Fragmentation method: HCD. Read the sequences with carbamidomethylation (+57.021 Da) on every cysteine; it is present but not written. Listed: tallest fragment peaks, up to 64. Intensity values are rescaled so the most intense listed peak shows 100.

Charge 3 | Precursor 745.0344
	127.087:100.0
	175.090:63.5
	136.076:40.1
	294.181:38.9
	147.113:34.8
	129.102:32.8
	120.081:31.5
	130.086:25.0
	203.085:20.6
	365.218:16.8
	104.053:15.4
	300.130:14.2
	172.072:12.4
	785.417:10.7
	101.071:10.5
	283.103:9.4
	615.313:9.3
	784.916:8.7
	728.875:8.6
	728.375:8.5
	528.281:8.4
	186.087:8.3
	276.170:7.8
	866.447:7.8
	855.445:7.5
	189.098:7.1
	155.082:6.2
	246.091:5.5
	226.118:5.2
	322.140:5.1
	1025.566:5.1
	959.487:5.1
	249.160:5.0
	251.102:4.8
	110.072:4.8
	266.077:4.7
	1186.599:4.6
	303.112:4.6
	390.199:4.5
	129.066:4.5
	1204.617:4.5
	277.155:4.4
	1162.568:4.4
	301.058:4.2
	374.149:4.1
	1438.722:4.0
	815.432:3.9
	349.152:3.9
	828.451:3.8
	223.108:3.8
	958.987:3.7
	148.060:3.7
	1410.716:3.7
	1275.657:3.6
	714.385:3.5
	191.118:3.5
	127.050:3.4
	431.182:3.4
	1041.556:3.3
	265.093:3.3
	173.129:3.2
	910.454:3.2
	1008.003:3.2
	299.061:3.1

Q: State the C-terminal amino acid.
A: Lysine (K)

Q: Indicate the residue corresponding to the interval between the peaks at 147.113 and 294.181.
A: Observed 147.068, residue mass 147.068, matched to phenylalanine (F).

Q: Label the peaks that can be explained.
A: y1 (147.113) | y2 (294.181) | y3 (365.218) | y4 (528.281) | y5 (615.313) | y6 (714.385) | y7 (815.432) | y9 (1025.566) | y12 2+ (728.375) | y13 2+ (784.916) | y14 2+ (866.447) | y16 2+ (958.987) | b2 (203.085) | b4 (374.149) | y1-H2O (129.102) | y1-NH3 (130.086) | y2-H2O (276.170) | y2-NH3 (277.155) | y12-NH3 (1438.722) | a2 (175.090) | internal-NG (172.072) | internal-GQ (186.087) | internal-SY-CO (223.108) | internal-MN (246.091) | internal-SY (251.102) | internal-NGQ (300.130) | internal-MNG (303.112) | internal-SYA (322.140) | internal-GQY (349.152) | internal-CNR (431.182) | immonium Q (101.071) | immonium M (104.053) | immonium F (120.081) | immonium Y (136.076) | y12 2+ M+1 (728.875) | y13 2+ M+1 (785.417) | y16 2+ M+1 (959.487)

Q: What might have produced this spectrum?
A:
#1 AMNGQYLCNRPITVSYAFK - 99%

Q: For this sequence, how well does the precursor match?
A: m/z (calc) = 745.0346; error = -0.3 ppm.

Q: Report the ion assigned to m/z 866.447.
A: The signal at m/z 866.447 corresponds to y14 2+, namely the last 14 residues (YLCNRPITVSYAFK), charge 2+.

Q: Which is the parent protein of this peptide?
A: Splicing factor 3B subunit 4 (SF3B4, Q15427), residues 161 to 179.